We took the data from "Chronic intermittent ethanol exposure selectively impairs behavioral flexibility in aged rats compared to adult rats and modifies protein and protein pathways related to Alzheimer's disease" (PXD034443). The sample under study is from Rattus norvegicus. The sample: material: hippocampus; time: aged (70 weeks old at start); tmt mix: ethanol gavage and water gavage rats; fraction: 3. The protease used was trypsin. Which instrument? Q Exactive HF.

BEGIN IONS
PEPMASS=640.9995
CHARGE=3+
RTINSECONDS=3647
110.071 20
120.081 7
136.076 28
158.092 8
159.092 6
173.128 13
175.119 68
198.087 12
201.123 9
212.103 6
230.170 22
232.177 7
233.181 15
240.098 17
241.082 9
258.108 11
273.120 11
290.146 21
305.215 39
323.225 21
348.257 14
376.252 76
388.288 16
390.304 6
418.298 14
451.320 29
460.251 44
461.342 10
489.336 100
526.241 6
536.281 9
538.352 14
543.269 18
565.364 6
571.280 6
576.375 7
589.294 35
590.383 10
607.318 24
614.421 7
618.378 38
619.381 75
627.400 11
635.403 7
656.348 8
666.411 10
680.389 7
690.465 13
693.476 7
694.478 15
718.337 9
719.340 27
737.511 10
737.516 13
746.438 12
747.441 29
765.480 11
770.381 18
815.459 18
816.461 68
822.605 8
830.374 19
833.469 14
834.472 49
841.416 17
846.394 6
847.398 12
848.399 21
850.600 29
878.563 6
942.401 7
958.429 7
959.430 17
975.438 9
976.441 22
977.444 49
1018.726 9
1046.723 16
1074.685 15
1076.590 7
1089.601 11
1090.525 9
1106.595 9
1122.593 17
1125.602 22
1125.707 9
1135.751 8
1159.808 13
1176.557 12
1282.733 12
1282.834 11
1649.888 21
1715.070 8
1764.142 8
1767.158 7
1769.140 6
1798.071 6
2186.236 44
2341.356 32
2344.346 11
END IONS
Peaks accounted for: 175.12 (y1) | 290.15 (y2) | 460.25 (y4) | 589.29 (y5) | 718.34 (y6) | 846.39 (y7) | 975.44 (y8) | 376.25 (b1) | 489.34 (b2) | 618.38 (b3) | 746.44 (b4) | 833.47 (b5) | 158.09 (y1-NH3) | 273.12 (y2-NH3) | 571.28 (y5-H2O) | 815.46 (b5-H2O) | 348.26 (a1) | 461.34 (a2) | 590.38 (a3) | 305.22 (whole tag)
Assignment: (tmtpro)-AIEQSIEQEEGLN(deam)R (very high, 99%)
Mods: a TMTpro tag on the N-terminus and deamidation on N13; Error: +0.3 ppm; Explained intensity: 30%; Cleavages seen: 12 of 13; From protein: Syntaxin-1B (Stx1b, P61265); Protein's organism: Rattus norvegicus; Observed mass: 1919.977 Da